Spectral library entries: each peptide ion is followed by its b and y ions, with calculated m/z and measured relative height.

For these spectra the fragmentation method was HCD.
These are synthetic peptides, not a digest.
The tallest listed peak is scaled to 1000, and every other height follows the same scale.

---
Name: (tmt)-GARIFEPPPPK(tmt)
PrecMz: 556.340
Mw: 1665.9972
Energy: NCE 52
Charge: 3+
Mz: [120.08, 237.17, 257.67, 285.69, 287.19, 314.21, 334.22, 358.23, 376.28, 387.74, 452.27, 473.33, 500.79, 514.33, 549.32, 570.38, 627.41, 646.37, 667.43, 764.49, 774.48, 903.52]
rel: [700, 70, 670, 130, 130, 70, 20, 250, 800, 120, 230, 1000, 350, 110, 70, 460, 40, 20, 100, 10, 30, 70]
annotation: ["F immonium", "y_2++", "b_3++", "y_3++", "b_1+", "b_4++", "y_4++", "b_2+", "y_1+", "b_5++", "b_6++", "y_2+", "b_7++", "b_3+", "b_8++", "y_3+", "b_4+", "b_10++", "y_4+", "y_5+", "b_5+", "b_6+"]

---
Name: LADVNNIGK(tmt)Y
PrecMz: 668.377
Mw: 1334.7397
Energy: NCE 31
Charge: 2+
Mz: [182.08, 185.13, 300.16, 399.22, 513.27, 539.34, 577.84, 596.36, 627.31, 709.44, 740.39, 823.49, 937.53, 1036.60, 1151.63]
rel: [20, 60, 290, 20, 30, 70, 110, 1000, 40, 280, 30, 230, 400, 50, 50]
annotation: ["y_1+", "b_2+", "b_3+", "b_4+", "b_5+", "y_2+", "b_9++", "y_3+", "b_6+", "y_4+", "b_7+", "y_5+", "y_6+", "y_7+", "y_8+"]

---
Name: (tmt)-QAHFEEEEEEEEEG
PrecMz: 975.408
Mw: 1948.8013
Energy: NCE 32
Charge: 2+
Mz: [205.08, 334.12, 358.23, 429.27, 550.76, 566.32, 615.29, 679.81, 713.39, 744.33, 808.85, 842.44, 873.37, 937.89, 971.48, 1100.52, 1229.56, 1358.61, 1487.65, 1616.69]
rel: [40, 20, 90, 150, 550, 360, 820, 1000, 230, 930, 620, 270, 290, 80, 240, 230, 220, 160, 100, 40]
annotation: ["y_2+", "y_3+", "b_1+", "b_2+", "b_7++", "b_3+", "b_8++", "b_9++", "b_4+", "b_10++", "b_11++", "b_5+", "b_12++", "b_13++", "b_6+", "b_7+", "b_8+", "b_9+", "b_10+", "b_11+"]

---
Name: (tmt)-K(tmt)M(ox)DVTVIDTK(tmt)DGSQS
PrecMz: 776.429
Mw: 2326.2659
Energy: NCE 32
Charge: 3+
Mz: [234.11, 294.22, 425.25, 474.78, 525.31, 574.84, 587.43, 631.38, 688.90, 850.45, 951.49, 1047.59, 1066.52, 1148.67, 1179.61, 1278.67, 1379.72, 1478.79]
rel: [81, 58, 1000, 279, 488, 442, 105, 279, 442, 186, 465, 58, 442, 58, 360, 128, 116, 151]
annotation: ["y_2+", "b_1++", "b_3++", "b_4++", "b_5++", "b_6++", "b_1+", "b_7++", "b_8++", "y_6+", "y_7+", "b_13++", "y_8+", "b_6+", "y_9+", "y_10+", "y_11+", "y_12+"]

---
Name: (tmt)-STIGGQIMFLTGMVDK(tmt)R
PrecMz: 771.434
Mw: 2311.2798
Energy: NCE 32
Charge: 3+
Mz: [175.12, 266.69, 317.20, 324.21, 373.74, 418.25, 439.26, 467.77, 518.29, 531.33, 532.38, 574.84, 588.36, 645.38, 647.40, 648.37, 713.89, 746.47, 773.44, 834.46, 862.97, 877.51, 886.52, 891.48, 934.53, 948.03, 998.55, 1017.56, 1035.58, 1069.59, 1148.67, 1164.63, 1277.71, 1295.73, 1378.76, 1426.77, 1435.78, 1780.92]
rel: [120, 1000, 70, 20, 10, 60, 20, 30, 60, 100, 110, 60, 40, 40, 40, 70, 60, 30, 260, 20, 40, 30, 220, 180, 120, 60, 110, 160, 190, 130, 100, 90, 50, 80, 10, 40, 10, 120]
annotation: ["y_1+", "y_2++", "b_1+", "y_3++", "y_4++", "b_2+", "y_5++", "y_6++", "y_7++", "b_3+", "y_2+", "y_8++", "b_4+", "b_5+", "y_3+", "y_9++", "y_10++", "y_4+", "b_6+", "y_12++", "y_13++", "y_5+", "b_7+", "y_14++", "y_6+", "y_15++", "y_16++", "b_8+", "y_7+", "b_16++", "y_8+", "b_9+", "b_10+", "y_9+", "b_11+", "y_10+", "b_12+", "b_15+"]

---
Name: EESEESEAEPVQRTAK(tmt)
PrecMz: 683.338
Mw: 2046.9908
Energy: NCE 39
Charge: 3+
Mz: [259.09, 346.12, 352.73, 376.28, 416.76, 447.31, 466.30, 475.17, 514.82, 548.36, 579.35, 614.86, 679.39, 722.90, 787.42, 851.94, 895.46, 1028.64]
rel: [210, 170, 30, 70, 40, 40, 40, 20, 1000, 80, 260, 610, 400, 880, 400, 140, 320, 60]
annotation: ["b_2+", "b_3+", "y_4++", "y_1+", "y_5++", "y_2+", "y_6++", "b_4+", "y_7++", "y_3+", "y_8++", "y_9++", "y_10++", "y_11++", "y_12++", "y_13++", "y_14++", "y_7+"]

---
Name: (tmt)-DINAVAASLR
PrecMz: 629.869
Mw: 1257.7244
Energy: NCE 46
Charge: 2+
Mz: [175.12, 288.20, 345.20, 375.24, 446.27, 458.28, 517.31, 572.32, 616.38, 643.36, 687.41, 742.43, 801.46, 813.47, 884.50, 914.54, 971.54]
rel: [770, 90, 860, 60, 70, 230, 90, 820, 140, 1000, 60, 360, 70, 190, 60, 230, 10]
annotation: ["y_1+", "y_2+", "b_1+", "y_3+", "y_4+", "b_2+", "y_5+", "b_3+", "y_6+", "b_4+", "y_7+", "b_5+", "y_8+", "b_6+", "b_7+", "y_9+", "b_8+"]

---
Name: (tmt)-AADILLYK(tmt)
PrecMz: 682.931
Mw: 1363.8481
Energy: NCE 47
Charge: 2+
Mz: [301.21, 372.24, 376.28, 487.27, 539.34, 600.36, 652.42, 713.44, 765.51, 826.52, 878.59]
rel: [200, 110, 170, 1000, 130, 260, 60, 140, 20, 30, 10]
annotation: ["b_1+", "b_2+", "y_1+", "b_3+", "y_2+", "b_4+", "y_3+", "b_5+", "y_4+", "b_6+", "y_5+"]

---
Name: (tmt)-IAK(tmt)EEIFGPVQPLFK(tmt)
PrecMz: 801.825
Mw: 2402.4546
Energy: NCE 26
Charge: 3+
Mz: [343.25, 367.24, 376.28, 386.28, 431.27, 450.80, 515.32, 523.34, 529.33, 557.84, 571.86, 631.38, 636.43, 645.40, 673.91, 722.43, 733.48, 771.97, 836.00, 861.54, 884.52, 941.07, 960.61, 1014.60, 1029.63, 1031.11, 1057.66, 1114.68, 1142.72, 1261.75, 1289.79, 1346.81, 1374.83, 1542.93, 1670.99]
rel: [20, 80, 80, 10, 30, 30, 120, 80, 100, 90, 190, 50, 40, 270, 270, 40, 710, 360, 1000, 100, 10, 60, 20, 30, 10, 40, 60, 80, 40, 50, 50, 50, 10, 20, 20]
annotation: ["b_1+", "y_4++", "y_1+", "b_3++", "y_5++", "b_4++", "b_5++", "y_2+", "y_7++", "y_8++", "b_6++", "y_9++", "y_3+", "b_7++", "b_8++", "b_9++", "y_4+", "b_10++", "b_11++", "y_5+", "b_12++", "b_13++", "y_6+", "b_14++", "b_5+", "y_14++", "y_7+", "y_8+", "b_6+", "y_9+", "b_7+", "b_8+", "y_10+", "b_10+", "b_11+"]

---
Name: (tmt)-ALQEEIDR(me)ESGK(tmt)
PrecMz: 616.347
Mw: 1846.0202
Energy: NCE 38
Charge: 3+
Mz: [217.15, 301.21, 376.28, 410.25, 414.29, 433.30, 467.76, 520.33, 524.30, 542.35, 588.82, 599.84, 649.37, 653.35, 664.36, 671.39, 707.87, 717.38, 736.38, 773.92, 800.44, 819.49, 913.52, 1028.55]
rel: [10, 360, 70, 1000, 240, 270, 50, 500, 290, 240, 240, 80, 420, 90, 80, 310, 20, 150, 30, 280, 430, 30, 90, 260]
annotation: ["y_2++", "b_1+", "y_1+", "y_5++", "b_2+", "y_2+", "y_6++", "y_3+", "y_7++", "b_3+", "y_8++", "b_8++", "y_4+", "y_9++", "b_9++", "b_4+", "b_10++", "y_10++", "b_11++", "y_11++", "b_5+", "y_5+", "b_6+", "b_7+"]

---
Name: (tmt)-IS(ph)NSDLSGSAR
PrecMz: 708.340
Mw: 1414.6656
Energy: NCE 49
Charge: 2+
Mz: [175.12, 246.16, 333.19, 343.25, 390.21, 477.24, 590.33, 705.35, 792.38, 826.35, 906.43]
rel: [1000, 130, 60, 270, 140, 120, 510, 40, 30, 30, 30]
annotation: ["y_1+", "y_2+", "y_3+", "b_1+", "y_4+", "y_5+", "y_6+", "y_7+", "y_8+", "b_5+", "y_9+"]

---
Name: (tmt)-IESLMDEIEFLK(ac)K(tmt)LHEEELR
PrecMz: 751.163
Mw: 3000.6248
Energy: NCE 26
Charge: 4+
Mz: [175.12, 288.20, 406.70, 522.65, 559.33, 571.67, 614.68, 641.87, 652.38, 672.41, 675.33, 693.06, 695.39, 726.92, 776.44, 777.41, 783.46, 803.45, 812.39, 857.00, 905.48, 918.48, 921.52, 925.47, 978.06, 1039.09, 1047.52, 1095.63, 1100.10, 1289.65]
rel: [80, 810, 130, 90, 120, 200, 330, 180, 220, 360, 250, 120, 130, 350, 250, 110, 410, 290, 240, 620, 1000, 210, 820, 80, 360, 100, 450, 80, 200, 130]
annotation: ["y_1+", "y_2+", "y_6++", "y_10+++", "b_3+", "y_11+++", "y_12+++", "y_8++", "y_13+++", "b_4+", "y_5+", "b_13+++", "y_14+++", "y_9++", "b_15+++", "y_16+++", "y_10++", "b_5+", "y_6+", "y_11++", "b_18+++", "b_6+", "y_12++", "y_7+", "y_13++", "b_13++", "b_7+", "b_14++", "y_15++", "b_9+"]

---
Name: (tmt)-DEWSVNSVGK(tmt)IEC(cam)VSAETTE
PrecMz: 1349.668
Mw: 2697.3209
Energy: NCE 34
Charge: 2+
Mz: [345.20, 474.24, 660.32, 747.35, 780.92, 837.47, 846.42, 901.99, 960.46, 982.00, 1031.54, 1047.49, 1075.05, 1110.57, 1146.56, 1175.09, 1203.58, 1225.62, 1552.77, 1560.84]
rel: [830, 740, 410, 540, 760, 460, 330, 570, 470, 1000, 700, 220, 850, 370, 250, 810, 370, 170, 210, 130]
annotation: ["b_1+", "b_2+", "b_3+", "b_4+", "b_10++", "b_11++", "b_5+", "b_12++", "b_6+", "b_13++", "b_14++", "b_7+", "b_15++", "b_16++", "b_8+", "b_17++", "b_9+", "b_18++", "y_12+", "b_10+"]